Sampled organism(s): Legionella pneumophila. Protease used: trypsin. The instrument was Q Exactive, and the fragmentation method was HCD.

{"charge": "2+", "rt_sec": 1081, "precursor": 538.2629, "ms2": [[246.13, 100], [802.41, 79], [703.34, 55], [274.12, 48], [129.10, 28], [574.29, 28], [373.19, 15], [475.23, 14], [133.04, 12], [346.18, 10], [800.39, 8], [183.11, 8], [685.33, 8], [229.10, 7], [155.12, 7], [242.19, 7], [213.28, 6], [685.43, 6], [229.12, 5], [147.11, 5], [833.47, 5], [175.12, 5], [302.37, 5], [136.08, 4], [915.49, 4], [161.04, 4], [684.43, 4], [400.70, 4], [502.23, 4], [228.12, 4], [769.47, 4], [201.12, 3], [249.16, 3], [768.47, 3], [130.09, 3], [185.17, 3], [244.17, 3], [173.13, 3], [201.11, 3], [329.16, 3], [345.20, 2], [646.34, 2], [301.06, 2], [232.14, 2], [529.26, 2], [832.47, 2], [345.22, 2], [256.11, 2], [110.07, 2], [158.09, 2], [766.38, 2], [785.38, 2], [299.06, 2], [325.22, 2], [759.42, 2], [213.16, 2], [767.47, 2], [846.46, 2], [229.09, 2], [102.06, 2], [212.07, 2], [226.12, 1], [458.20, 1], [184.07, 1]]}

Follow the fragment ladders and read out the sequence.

Precursor m/z 538.2629 at 2+ works out to 1074.511 Da neutral mass.

y series read C-terminus first; origin at water plus a proton (19.018):
y1 175.12: +156.10 = R
y2 232.14: +57.02 = G
y3 346.18: +114.04 = N
y4 475.23: +129.05 = E
y5 574.29: +99.06 = V
y6 703.34: +129.05 = E
y7 802.41: +99.07 = V
y8 915.49: +113.08 = L/I
The whole peptide (MH+) lies 160.03 above the last y ion, matching C(+57.02)

b ladder (N-terminus first), start = proton (1.007):
b2 274.12: +273.11 = a gap (could be C(+57.02) + L/I, or S + W, in either order)
b3 373.19: +99.07 = V
b4 502.23: +129.04 = E

The spectrum matches C(cam)LVEVENGR, whose calculated mass is 1074.513 Da. These steps cannot tell L from I.

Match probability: 0.99
Ions assigned: {"E immonium": 102.06, "a1": 133.04, "y1-NH3": 158.09, "y1": 175.12, "LV-CO internal": 185.17, "VE-CO internal": 201.12, "LV internal": 213.16, "VE internal": 229.12, "y2": 232.14, "a2": 246.13, "b2-H2O": 256.11, "b2": 274.12, "y3-NH3": 329.16, "a3": 345.20, "y3": 346.18, "b3": 373.19, "y4-NH3": 458.20, "y4": 475.23, "b4": 502.23, "parent-H2O++": 529.26, "y5": 574.29, "y6-H2O": 685.33, "y6": 703.34, "y7-NH3": 785.38, "y7": 802.41, "y8": 915.49}